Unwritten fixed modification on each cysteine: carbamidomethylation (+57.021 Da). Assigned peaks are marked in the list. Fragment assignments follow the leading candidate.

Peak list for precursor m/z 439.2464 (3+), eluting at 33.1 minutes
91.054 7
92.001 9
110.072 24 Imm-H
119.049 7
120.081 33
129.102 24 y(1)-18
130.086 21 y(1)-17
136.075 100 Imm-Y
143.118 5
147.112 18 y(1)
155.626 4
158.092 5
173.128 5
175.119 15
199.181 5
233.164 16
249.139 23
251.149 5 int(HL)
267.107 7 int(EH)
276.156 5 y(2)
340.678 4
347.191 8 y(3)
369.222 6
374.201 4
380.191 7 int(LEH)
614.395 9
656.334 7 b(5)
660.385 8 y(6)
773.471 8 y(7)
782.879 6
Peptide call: YLEHLLSIAEK, near certain
Modifications: none
Mass error: -0.7 ppm
Matched intensity: 60%
Backbone bonds with an ion: 5 of 10
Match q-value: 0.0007
Observed mass: 1314.717 Da

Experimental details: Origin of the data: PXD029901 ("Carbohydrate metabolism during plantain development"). Sample from Musa AAB Group. Lyophilized fruit pulp; phenol extraction with ammonium acetate precipitation; 20 µg protein trypsin digested, C18 spin column cleanup; Ultimate 3000 UPLC with Q Exactive Orbitrap; label-free quantification in Progenesis with Mascot search. Sample details: material: fruit pulp; extract: phenol extraction, ammonium acetate precipitation, tryptic digest. Digestion of the proteins employed trypsin. Mass spectrometer used: Q Exactive.